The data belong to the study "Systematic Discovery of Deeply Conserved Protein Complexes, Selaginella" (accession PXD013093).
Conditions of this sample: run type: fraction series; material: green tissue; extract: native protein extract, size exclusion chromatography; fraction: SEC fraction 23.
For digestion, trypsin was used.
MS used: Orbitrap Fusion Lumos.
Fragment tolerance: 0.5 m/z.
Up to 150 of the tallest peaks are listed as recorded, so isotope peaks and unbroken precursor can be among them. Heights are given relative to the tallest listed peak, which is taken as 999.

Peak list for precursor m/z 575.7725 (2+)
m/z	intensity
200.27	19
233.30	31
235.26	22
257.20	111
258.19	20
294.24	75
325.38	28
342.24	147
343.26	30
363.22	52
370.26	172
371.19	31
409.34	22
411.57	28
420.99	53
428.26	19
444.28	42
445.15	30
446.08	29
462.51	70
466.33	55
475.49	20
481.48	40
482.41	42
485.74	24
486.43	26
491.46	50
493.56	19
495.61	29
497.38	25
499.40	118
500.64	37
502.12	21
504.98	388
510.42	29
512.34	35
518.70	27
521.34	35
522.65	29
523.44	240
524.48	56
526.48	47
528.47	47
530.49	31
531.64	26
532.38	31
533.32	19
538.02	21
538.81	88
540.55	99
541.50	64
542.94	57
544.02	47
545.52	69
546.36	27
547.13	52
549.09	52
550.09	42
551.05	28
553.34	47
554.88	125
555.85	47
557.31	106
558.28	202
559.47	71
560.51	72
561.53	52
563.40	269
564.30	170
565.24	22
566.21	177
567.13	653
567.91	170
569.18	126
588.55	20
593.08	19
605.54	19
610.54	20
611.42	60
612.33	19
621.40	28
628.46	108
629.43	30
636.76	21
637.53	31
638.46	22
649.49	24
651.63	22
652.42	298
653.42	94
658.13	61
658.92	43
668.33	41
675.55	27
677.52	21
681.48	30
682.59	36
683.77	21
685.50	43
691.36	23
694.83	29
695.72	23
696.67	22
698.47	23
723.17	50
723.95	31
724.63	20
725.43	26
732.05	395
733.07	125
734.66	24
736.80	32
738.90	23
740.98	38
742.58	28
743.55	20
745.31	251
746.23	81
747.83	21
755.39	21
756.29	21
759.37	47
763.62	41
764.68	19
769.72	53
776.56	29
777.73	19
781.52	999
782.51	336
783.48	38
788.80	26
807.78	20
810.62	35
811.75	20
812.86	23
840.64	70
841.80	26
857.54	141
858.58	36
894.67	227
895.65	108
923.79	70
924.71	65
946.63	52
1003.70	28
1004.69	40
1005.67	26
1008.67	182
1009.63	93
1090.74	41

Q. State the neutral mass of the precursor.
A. Multiplying (m/z − 1.00728) by 2 gives a neutral mass of 1149.530 Da.

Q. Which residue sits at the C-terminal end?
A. K = lysine.

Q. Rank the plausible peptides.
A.
- AANIEEGGDFK (confidence 0.99)

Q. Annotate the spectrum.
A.
781.52  y(7)
567.13  p-H2O^2
504.98  y(9)^2
782.51  y(7) iso1
652.42  y(6)
523.44  y(5)
894.67  y(8)
1008.67  y(9)
370.26  b(4)
857.54  b(9)
499.40  b(5)
257.20  b(3)
628.46  b(6)
895.65  y(8) iso1
540.55  y(10)^2
653.42  y(6) iso1
1009.63  y(9) iso1
294.24  y(2)
611.42  b(6)-NH3
524.48  y(5) iso1
466.33  y(4)
685.50  b(7)
482.41  b(5)-NH3
858.58  b(9) iso1
371.19  b(4) iso1
629.43  b(6) iso1
742.58  b(8)
725.43  b(8)-NH3
409.34  y(3)
612.33  b(6)-NH3 iso1

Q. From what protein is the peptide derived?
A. Glutaredoxin-dependent peroxiredoxin (SELMODRAFT_159225, D8SXT7), residues 141 to 151 (other genes whose proteins hold it: 1).

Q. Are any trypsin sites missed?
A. Zero missed sites.

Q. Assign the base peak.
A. The peak at m/z 781.52 is assigned to y(7), which represents the last 7 residues (EEGGDFK), charge 1+.

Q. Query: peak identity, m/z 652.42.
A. At m/z 652.42 the ion is y(6), which denotes the last 6 residues (EGGDFK), charge 1+.